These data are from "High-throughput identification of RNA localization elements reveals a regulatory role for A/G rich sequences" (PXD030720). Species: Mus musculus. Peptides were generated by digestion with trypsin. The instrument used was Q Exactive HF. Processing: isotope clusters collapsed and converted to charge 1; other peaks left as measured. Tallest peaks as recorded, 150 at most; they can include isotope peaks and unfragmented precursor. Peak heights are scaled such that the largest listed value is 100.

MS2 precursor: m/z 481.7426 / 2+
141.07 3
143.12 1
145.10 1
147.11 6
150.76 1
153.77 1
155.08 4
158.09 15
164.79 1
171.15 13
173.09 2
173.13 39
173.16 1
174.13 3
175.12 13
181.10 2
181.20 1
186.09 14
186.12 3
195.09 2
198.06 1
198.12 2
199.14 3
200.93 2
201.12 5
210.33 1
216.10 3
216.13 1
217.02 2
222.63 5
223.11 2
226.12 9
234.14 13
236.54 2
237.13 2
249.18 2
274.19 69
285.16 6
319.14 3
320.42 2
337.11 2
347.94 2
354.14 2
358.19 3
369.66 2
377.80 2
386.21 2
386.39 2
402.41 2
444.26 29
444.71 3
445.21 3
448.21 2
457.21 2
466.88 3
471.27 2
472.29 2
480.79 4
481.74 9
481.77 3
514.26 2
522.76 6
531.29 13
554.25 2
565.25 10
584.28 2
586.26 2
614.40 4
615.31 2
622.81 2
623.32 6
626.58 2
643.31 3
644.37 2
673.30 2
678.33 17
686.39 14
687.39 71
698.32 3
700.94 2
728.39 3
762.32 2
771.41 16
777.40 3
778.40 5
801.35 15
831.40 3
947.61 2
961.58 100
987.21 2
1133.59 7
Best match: NAVLSEDSK
Reliability: fairly confident
Chemical formula: C39H67N11O17
Calculated monoisotopic mass: 961.4716 Da
Precursor error: -1.0 ppm
Explained intensity: 13%
Cleavages seen: 5 of 8
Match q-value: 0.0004
Observed mass: 961.471 Da
Ion assignments:
- 147.11: y_1
- 158.09: a_2
- 186.09: b_2
- 216.13: y_2-H2O
- 234.14: y_2
- 285.16: b_3
- 565.25: y_5
- 678.33: y_6
- 777.40: y_7
- 831.40: y_8-NH3